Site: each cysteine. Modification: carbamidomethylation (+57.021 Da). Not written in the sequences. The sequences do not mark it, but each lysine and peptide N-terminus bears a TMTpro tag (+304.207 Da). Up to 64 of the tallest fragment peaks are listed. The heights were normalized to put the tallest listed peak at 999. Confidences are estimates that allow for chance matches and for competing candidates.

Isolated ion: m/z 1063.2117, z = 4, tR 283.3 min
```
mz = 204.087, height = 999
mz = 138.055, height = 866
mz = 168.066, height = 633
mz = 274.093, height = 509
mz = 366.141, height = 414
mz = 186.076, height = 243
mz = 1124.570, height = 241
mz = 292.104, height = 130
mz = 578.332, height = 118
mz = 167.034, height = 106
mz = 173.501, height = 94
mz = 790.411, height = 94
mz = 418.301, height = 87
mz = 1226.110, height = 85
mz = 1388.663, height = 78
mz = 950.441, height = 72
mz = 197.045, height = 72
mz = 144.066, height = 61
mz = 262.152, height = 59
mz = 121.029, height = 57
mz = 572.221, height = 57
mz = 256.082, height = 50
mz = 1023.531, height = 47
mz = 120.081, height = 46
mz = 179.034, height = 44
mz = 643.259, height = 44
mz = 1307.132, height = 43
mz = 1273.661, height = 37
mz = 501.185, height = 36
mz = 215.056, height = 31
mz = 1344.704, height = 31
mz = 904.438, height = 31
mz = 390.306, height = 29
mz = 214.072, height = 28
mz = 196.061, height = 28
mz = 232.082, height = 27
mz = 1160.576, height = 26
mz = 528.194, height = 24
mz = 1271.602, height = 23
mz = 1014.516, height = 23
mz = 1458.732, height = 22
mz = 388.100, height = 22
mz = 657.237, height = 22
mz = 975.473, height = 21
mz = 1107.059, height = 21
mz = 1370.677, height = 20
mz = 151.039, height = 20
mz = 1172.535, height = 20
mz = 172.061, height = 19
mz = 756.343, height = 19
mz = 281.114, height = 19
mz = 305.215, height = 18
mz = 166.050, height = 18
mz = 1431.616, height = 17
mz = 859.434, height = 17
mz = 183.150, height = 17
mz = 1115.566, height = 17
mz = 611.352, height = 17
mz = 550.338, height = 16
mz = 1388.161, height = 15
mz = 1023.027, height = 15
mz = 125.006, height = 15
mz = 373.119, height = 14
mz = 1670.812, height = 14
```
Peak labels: 262.15 [y2]; 1370.68 [y12]; 418.30 [b1]; 578.33 [b2]; 790.41 [b4]; 950.44 [b5]; 1160.58 [b7]; 1273.66 [b8]; 1344.70 [b9]; 390.31 [a1]; 550.34 [a2]; 138.06 [oxonium HexNAc fragment]; 144.07 [oxonium HexNAc fragment]; 168.07 [oxonium HexNAc-2H2O]; 186.08 [oxonium HexNAc-H2O]; 204.09 [oxonium HexNAc]; 274.09 [oxonium NeuAc-H2O]; 292.10 [oxonium NeuAc]; 366.14 [oxonium HexHexNAc]; 528.19 [oxonium Hex2HexNAc]; 657.24 [oxonium HexHexNAcNeuAc]; 1023.03 [Y0++]; 1124.57 [Y1++]; 1226.11 [Y2++]; 1307.13 [Y3++]; 1388.16 [Y4++]; 373.12 [int(CPD)]; 305.22 [cleaved tag]
Suggested sequence: LCPDCPLLAPLN[Glycan:HexNAc4Hex5NeuAc2]DSR 0.90
Modified residues: an N-glycan of composition HexNAc4Hex5NeuAc2 on N12
Theoretical neutral mass: 4248.8131 Da
Error: +1.1 ppm
Intensity explained: 80%
Bond coverage: 9 of 14
Protein's organism: Bos taurus
Residues the ladder does not order: P6-L7, P10-D13, S14-R15

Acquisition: This one is from Mus musculus. Cleavage enzyme: trypsin. Recorded with HCD fragmentation (instrument: Orbitrap Fusion).